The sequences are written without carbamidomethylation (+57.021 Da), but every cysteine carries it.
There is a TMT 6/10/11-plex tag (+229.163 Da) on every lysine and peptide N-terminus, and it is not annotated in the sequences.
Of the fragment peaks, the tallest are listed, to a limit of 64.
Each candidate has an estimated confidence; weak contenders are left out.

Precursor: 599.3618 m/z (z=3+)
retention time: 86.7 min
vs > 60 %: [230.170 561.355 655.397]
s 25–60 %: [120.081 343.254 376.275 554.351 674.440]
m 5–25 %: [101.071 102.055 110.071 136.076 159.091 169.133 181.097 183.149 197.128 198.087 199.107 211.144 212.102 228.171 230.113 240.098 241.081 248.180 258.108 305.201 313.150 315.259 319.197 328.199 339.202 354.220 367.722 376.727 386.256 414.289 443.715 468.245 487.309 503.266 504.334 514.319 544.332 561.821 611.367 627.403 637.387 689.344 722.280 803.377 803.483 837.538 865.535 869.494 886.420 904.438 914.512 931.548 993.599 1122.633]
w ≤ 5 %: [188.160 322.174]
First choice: LPNTPLQELGQK
Confidence: 0.99
Modifications: only the fixed ones
Chemical formula: C75[13C]8H140N18[15N]2O23
Calculated mass: 1795.0609 Da
Precursor error: +1.5 ppm
Matched intensity: 70%
Taxon: Equus caballus
Observed mass: 1795.064 Da
Stretches of unproven order: P2-N3, P5-L6
Annotated peaks:
  101.071 immonium Q
  102.055 immonium E
  181.097 internal TP-H2O
  183.149 internal PL-CO
  199.107 internal TP
  211.144 internal PL
  212.102 internal PN
  230.113 internal QE-CO
  230.170 cleaved tag
  240.098 internal QE-H2O
  258.108 internal QE
  313.150 internal PNT
  315.259 a1
  339.202 internal PLQ
  343.254 b1
  376.275 y1
  468.245 internal PLQE
  487.309 y2-NH3
  504.334 y2
  544.332 y3-NH3
  554.351 b3
  561.355 y3
  627.403 a4
  637.387 b4-H2O
  655.397 b4
  674.440 y4
  803.483 y5
  837.538 a6
  865.535 b6
  914.512 y6-NH3
  931.548 y6
  993.599 b7
  1122.633 b8

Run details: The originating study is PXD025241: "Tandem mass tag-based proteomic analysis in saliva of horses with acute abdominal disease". Organism: Equus caballus. The sample: material: saliva; mixed conditions: acute abdominal disease and healthy horses with pooled internal standard. Peptides were produced with trypsin as the protease. The instrument used was Q Exactive Plus.